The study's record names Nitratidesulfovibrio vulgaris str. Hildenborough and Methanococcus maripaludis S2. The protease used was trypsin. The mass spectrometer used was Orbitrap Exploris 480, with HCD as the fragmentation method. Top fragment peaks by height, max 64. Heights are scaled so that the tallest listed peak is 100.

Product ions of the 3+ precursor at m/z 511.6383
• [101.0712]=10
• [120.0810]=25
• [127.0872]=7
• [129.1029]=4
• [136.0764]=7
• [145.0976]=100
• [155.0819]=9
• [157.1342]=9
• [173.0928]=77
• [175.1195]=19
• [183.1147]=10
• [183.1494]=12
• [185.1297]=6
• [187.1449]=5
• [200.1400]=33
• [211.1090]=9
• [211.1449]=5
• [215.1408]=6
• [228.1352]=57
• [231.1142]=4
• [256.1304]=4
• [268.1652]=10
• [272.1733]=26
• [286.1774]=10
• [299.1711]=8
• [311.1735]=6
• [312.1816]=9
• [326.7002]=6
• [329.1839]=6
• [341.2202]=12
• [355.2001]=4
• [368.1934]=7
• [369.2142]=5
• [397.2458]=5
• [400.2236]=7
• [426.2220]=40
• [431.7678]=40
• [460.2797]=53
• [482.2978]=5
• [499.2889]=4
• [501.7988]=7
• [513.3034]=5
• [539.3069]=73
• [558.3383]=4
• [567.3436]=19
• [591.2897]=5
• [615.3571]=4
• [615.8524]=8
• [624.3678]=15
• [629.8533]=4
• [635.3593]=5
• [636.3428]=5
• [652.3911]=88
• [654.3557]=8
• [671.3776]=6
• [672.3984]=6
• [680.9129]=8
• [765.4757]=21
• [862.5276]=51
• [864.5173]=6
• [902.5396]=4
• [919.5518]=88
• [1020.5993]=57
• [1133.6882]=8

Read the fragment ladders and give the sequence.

Precursor m/z = 511.6383, charge = 3+, neutral mass = 1531.893 Da.

In the y series, reading runs from the C-terminus and begins at water plus a proton (19.018):
y1 175.1195: +156.1017 = R
y2 312.1816: +137.0621 = H
y3 426.2220: +114.0404 = N
y4 539.3069: +113.0849 = L/I
y5 652.3911: +113.0842 = L/I
y6 765.4757: +113.0846 = L/I
y7 862.5276: +97.0519 = P
y8 919.5518: +57.0242 = G
y9 1020.5993: +101.0475 = T
y10 1133.6882: +113.0889 = L/I
Going from the last y ion to the whole peptide (MH+): 399.21 = a stretch that the mass alone does not identify

Reading from the N-terminal end, the b series starts at a proton (1.007):
b2 173.0928: +172.0855 = tentatively A + T, order unknown
b3 286.1774: +113.0846 = L/I
b4 400.2236: +114.0462 = N
b5 513.3034: +113.0798 = L/I
b7 671.3776: +158.0742 = tentatively A + S, or G + T, order unknown

Reading, N- to C-terminus: <gap 172.0855>LNLTGPLLLNHR (unresolved stretches are given as masses). Read L as L or I.

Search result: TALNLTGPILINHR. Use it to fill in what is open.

- TA: calculated 172.085, observed 172.0855
Peptide mass: 1531.883 Da (calculated).

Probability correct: 99%
Assigned peaks: 145.10: a2; 155.08: b2-H2O; 157.13: AL-CO internal; 173.09: b2; 175.12: y1; 183.15: PI-CO internal; 185.13: AL internal; 187.14: LT-CO internal; 200.14: LN-CO internal; 211.14: PI internal; 215.14: LT internal; 228.14: LN internal; 256.13: TGP internal; 268.17: b3-H2O; 286.18: b3; 299.17: ALN internal; 311.17: NLT-H2O internal; 312.18: y2; 326.70: y5++; 329.18: NLT internal; 341.22: LNL internal; 369.21: LTGP internal; 400.22: b4; 426.22: y3; 431.77: y7++; 460.28: y8++; 501.80: y9-H2O++; 513.30: b5; 539.31: y4; 558.34: y10-H2O++; 567.34: y10++; 615.36: y11-H2O++; 615.85: y11-NH3++; 624.37: y11++; 635.36: y5-NH3; 652.39: y5; 671.38: b7; 672.40: y12-NH3++; 680.91: y12++; 765.48: y6; 862.53: y7; 919.55: y8; 1020.60: y9; 1133.69: y10